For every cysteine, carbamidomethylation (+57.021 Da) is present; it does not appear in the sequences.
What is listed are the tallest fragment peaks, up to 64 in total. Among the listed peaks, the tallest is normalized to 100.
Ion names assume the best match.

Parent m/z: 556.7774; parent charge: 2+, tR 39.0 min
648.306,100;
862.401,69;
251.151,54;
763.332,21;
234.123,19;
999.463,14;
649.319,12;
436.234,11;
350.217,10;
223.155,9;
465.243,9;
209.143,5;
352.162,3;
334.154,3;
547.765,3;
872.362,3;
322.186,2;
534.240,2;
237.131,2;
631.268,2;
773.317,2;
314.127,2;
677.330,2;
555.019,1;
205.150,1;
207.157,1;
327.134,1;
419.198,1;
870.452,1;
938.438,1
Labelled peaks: 322.186 y2, 436.234 y3, 648.306 y5, 763.332 y6, 862.401 y7, 999.463 y8, 251.151 b2, 350.217 b3, 465.243 b4, 677.330 b6, 938.438 b8, 419.198 y3-NH3, 223.155 a2, 547.765 parent-H2O²⁺, 352.162 internal HVD
Match: LHVDPDNFR (high)
PTMs: none
Chemical formula: C49H73N15O15
Bond coverage: 7 of 8
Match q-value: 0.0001
Precursor neutral mass: 1111.540 Da
Residues whose order the peaks leave open: P5-D6

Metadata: organism=Oncorhynchus mykiss. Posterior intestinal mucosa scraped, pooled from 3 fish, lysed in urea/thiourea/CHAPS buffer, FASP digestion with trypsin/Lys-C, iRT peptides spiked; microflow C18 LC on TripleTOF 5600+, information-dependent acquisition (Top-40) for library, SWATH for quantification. Sample conditions: material: posterior intestinal mucosa; treatment: mock exposure (sterile tryptic soya broth); time: 3 days post exposure; extract: FASP tryptic digest. Protease for the digest: trypsin. The measurements were made on TripleTOF 5600.